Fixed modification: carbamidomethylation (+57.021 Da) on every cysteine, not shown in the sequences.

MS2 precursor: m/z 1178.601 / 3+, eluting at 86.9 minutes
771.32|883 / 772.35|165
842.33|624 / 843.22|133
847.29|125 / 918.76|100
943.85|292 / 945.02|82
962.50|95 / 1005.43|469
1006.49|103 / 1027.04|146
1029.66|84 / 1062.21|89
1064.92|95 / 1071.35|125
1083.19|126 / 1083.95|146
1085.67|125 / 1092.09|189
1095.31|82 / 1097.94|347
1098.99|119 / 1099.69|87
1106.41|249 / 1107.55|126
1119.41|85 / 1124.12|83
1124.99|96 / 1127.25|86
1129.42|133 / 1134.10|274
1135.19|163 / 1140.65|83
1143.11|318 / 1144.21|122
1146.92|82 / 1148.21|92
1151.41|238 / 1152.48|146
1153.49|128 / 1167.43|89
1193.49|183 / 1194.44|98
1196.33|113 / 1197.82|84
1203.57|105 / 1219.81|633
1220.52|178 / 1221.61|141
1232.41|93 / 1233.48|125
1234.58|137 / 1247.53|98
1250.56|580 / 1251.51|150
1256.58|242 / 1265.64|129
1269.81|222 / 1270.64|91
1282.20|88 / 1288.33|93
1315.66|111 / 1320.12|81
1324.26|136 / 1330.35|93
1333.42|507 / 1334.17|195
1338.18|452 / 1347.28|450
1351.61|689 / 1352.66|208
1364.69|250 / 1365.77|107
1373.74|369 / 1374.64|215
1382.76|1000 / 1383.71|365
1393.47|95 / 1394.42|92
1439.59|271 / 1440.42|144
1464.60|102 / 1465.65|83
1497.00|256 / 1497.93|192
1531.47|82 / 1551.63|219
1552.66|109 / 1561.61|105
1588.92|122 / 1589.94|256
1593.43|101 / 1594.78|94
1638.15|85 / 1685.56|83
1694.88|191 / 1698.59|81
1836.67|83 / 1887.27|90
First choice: LEIGQDLVQVSVAQYADTVKPEFYLNSYTNK via the M+1 peak, probability 25%
Identified fragments: y_24^2 = 1382.76, y_21^2 = 1219.81, y_23^2 = 1333.42, y_29^3 = 1097.94, y_26^2 = 1497.00, y_17^2 = 1027.04

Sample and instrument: Peptides were produced with trypsin as the protease. Fragmented by CID. Fragment tolerance: 0.5 m/z.